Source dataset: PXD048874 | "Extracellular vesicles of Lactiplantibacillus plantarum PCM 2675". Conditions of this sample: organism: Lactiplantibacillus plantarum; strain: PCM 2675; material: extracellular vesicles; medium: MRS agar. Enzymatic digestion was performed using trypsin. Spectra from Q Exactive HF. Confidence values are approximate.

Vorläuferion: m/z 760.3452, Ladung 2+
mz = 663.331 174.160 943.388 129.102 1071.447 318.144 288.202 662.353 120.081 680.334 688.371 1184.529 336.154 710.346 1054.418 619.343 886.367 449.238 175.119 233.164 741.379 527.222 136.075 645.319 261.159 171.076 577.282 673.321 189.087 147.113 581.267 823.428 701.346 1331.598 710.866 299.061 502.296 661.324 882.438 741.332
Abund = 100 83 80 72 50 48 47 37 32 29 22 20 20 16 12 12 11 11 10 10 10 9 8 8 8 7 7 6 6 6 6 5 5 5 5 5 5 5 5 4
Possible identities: {"STFLQGSW[Dioxidation]NYER": "good, 85%", "something else": "speculative, 15%"}
Calculated mass: 1518.6739 Da
Mass error: +1.3 ppm
Intensity explained: 40%
Neutral mass: 1518.676 Da
Fragment matches: 175.119 is y1; 581.267 is y4; 886.367 is y6; 943.388 is y7; 1071.447 is y8; 1184.529 is y9; 1331.598 is y10; 189.087 is b2; 336.154 is b3; 449.238 is b4; 1054.418 is y8-NH3; 527.222 is y8-H2O++; 171.076 is b2-H2O; 318.144 is b3-H2O; 120.081 is Imm-F; 136.075 is Imm-Y